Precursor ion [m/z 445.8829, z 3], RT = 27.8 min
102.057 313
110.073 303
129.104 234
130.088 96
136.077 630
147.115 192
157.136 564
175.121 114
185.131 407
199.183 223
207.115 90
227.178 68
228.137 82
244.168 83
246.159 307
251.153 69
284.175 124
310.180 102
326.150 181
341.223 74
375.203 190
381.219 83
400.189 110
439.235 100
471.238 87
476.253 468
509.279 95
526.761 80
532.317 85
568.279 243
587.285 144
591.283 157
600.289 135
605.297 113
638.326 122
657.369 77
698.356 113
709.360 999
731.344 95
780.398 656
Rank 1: TSHIEYETEAR - 99%
PTMs: none
Backbone bonds with an ion: 8 of 10
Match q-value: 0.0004
Precursor neutral mass: 1334.627 Da
Termini: one end was not made by the enzyme
Stretches of unproven order: T1-H3
Annotation:
136.08,imm Y
476.25,y4
102.06,imm E
246.16,y2
110.07,imm H
568.28,b5
375.20,y3
326.15,b3
587.29,y5-18
175.12,y1
605.30,y5
439.24,b4
731.34,b6

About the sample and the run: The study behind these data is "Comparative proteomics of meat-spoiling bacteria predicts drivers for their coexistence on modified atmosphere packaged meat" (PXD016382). Experimental condition: material: bacterial cells; medium: meat simulation medium; time: exponential growth phase. Digestion: trypsin. The peptide ions were fragmented by HCD; the mass spectrometer was Q Exactive HF-X.